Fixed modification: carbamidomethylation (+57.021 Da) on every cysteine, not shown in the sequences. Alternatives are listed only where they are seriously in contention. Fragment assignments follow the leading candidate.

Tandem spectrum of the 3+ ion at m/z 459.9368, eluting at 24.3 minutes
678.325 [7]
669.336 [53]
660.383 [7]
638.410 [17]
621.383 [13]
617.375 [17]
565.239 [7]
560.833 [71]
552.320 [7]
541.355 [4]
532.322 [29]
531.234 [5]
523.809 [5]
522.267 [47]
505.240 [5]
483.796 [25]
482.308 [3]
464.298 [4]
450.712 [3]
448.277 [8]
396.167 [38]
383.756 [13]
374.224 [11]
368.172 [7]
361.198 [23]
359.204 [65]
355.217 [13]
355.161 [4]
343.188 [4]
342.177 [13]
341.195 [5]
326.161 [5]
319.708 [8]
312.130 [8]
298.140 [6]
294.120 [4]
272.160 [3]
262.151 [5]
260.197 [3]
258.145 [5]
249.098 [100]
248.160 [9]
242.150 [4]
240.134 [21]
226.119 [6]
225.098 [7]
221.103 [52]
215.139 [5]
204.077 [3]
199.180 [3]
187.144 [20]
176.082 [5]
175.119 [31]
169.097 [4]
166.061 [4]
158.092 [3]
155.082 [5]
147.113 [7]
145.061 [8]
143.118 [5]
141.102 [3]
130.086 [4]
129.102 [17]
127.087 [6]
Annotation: 175.119: y_1; 541.355: y_4; 638.410: y_5; 319.708: y_5++; 383.756: y_6++; 448.277: y_7++; 483.796: y_8++; 532.322: y_9++; 355.217: y_9+++; 560.833: y_10++; 374.224: y_10+++; 617.375: y_11++; 145.061: b_1; 258.145: b_2; 158.092: y_1-NH3; 621.383: y_5-NH3; 523.809: y_9-NH3++; 552.320: y_10-NH3++; 240.134: b_2-H2O; 226.119: int GPA; 298.140: int PAE; 355.161: int GPAE; 464.298: int PPLR
ID: (carb)-TLGPAEKPPLRR, probability 99%
PTMs: carbamylation on the N-terminus
Formula: C60H104N20O17
Share of listed intensity explained: 36%
Backbone bonds with an ion: 9 of 11
From protein: CapZ-interacting protein (RCSD1, Q6JBY9)
Position in protein: 230-241
Residues whose order the peaks leave open: P9-R11

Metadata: The biological source of the sample is Homo sapiens. The sample: clinical group: histologically normal; time: adult; material: monocytes; extract: basic reversed-phase peptide fractionation; method: basic reversed-phase fractionation, LTQ Orbitrap Elite; fraction: 18. Enzyme used for proteolysis: trypsin. The fragments were produced by HCD.